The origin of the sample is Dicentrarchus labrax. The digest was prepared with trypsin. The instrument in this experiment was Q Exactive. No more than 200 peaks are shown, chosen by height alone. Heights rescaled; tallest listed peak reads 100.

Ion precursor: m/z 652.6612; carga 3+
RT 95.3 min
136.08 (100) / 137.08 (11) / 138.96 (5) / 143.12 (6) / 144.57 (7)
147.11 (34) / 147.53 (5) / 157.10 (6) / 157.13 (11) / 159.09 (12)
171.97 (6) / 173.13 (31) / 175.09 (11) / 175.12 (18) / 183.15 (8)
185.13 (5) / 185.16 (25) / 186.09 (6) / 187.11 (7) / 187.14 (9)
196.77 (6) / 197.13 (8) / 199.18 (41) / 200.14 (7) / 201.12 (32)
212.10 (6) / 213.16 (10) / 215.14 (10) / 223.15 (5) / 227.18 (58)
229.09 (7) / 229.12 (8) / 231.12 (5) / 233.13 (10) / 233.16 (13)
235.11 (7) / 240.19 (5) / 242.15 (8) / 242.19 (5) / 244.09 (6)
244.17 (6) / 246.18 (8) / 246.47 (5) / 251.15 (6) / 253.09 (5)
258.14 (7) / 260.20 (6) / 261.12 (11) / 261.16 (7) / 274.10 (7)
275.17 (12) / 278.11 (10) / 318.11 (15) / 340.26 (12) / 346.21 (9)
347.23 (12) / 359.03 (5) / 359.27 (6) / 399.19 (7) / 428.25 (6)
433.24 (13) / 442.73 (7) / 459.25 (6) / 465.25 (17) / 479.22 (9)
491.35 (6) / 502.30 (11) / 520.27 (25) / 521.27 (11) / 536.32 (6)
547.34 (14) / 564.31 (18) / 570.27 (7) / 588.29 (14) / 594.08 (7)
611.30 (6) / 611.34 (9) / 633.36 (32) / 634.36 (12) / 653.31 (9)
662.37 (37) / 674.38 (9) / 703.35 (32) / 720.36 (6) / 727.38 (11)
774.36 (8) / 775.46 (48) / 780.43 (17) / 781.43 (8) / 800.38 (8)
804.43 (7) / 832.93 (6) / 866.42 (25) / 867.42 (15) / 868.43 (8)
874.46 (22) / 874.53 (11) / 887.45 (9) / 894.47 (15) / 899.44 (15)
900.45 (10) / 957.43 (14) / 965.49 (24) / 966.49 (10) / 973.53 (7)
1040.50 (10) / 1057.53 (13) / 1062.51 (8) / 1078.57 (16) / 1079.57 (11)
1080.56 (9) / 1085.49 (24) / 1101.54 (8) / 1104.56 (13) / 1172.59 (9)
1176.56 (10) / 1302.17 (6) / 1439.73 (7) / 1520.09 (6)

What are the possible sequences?
AKEVNEEVYNFLSSAGAK
Conf.: very high

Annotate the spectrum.
147.11 y1, 275.17 y3, 346.21 y4, 433.24 y5, 520.27 y6, 633.36 y7, 780.43 y8, 894.47 y9, 1057.53 y10, 200.14 b2, 428.25 b4, 800.38 b7, 899.44 b8, 1062.51 b9, 1176.56 b10, 201.12 y2-17, 258.14 y3-17, 1040.50 y10-17, 136.08 imm Y, 137.08 imm Y iso1, 521.27 y6 iso1, 634.36 y7 iso1, 781.43 y8 iso1, 900.45 b8 iso1

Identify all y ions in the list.
y1, y3, y4, y5, y6, y7, y8, y9 and y10.

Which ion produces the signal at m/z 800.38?
m/z 800.38 is labelled b7, which refers to the first 7 residues (AKEVNEE), charge 1+.

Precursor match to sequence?
The mass error is -0.9 ppm, as the calculated m/z is 652.6618.

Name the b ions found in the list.
b2, b4, b7, b8, b9 and b10.